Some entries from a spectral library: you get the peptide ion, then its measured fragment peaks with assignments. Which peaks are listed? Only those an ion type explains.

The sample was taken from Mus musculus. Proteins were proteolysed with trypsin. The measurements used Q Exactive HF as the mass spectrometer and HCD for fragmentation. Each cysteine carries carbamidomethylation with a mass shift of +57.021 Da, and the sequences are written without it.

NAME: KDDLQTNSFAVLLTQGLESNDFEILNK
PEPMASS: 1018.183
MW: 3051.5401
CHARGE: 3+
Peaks
120.080, Intensität 0.161 [imm. F]
129.102, Intensität 0.285 [y1-H2O]
130.086, Intensität 0.092 [y1-NH3]
147.112, Intensität 0.176 [y1]
199.180, Intensität 0.494 [internal-LL-CO]
215.138, Intensität 0.113 [internal-LT]
226.118, Intensität 0.115 [b2-H2O]
227.102, Intensität 0.149 [b2-NH3]
227.174, Intensität 1.000 [internal-LL]
230.113, Intensität 0.155 [internal-QT]
243.134, Intensität 0.082 [internal-LE]
244.129, Intensität 0.155 [b2]
261.155, Intensität 0.461 [y2]
287.134, Intensität 0.141 [internal-TQG]
326.242, Intensität 0.122 [internal-VLL]
342.128, Intensität 0.859 [b3-NH3]
374.238, Intensität 0.412 [y3]
400.217, Intensität 0.081 [internal-LTQG]
455.212, Intensität 0.178 [b4-NH3]
487.322, Intensität 0.247 [y4]
560.763, Intensität 0.174 [b10++]
600.296, Intensität 0.092 [b5]
610.301, Intensität 0.143 [b11++]
616.367, Intensität 0.108 [y5]
763.435, Intensität 0.129 [y6]
866.443, Intensität 0.084 [b16++]
902.413, Intensität 0.093 [b8]
992.505, Intensität 0.104 [y8]
1049.478, Intensität 0.122 [b9]
1079.533, Intensität 0.311 [y9]
1120.522, Intensität 0.465 [b10]
1202.568, Intensität 0.088 [b11-NH3]
1208.568, Intensität 0.237 [y10]
1219.591, Intensität 0.672 [b11]
1321.665, Intensität 0.112 [y11]
1332.673, Intensität 0.269 [b12]
1378.681, Intensität 0.360 [y12]
1445.762, Intensität 0.116 [b13]
1607.783, Intensität 0.148 [y14]
Confidence: 99%